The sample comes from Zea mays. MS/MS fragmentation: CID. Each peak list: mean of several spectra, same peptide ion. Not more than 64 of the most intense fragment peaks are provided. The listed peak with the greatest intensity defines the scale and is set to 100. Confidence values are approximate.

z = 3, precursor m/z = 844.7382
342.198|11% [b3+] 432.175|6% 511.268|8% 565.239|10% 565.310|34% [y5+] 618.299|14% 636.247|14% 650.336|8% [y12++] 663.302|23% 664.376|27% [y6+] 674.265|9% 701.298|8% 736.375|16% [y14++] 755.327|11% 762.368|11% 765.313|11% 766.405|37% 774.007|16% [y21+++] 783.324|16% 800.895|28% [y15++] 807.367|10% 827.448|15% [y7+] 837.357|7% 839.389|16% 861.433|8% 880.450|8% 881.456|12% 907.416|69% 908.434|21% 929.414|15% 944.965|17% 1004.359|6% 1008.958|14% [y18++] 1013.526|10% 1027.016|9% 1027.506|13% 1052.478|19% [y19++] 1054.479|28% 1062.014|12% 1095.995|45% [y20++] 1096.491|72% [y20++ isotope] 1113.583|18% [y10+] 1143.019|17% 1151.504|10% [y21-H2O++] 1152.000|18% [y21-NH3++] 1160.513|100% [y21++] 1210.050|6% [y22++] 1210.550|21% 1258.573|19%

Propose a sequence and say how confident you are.
LVESSDDWETASVTGQYVGPVHR
Estimated confidence: 0.99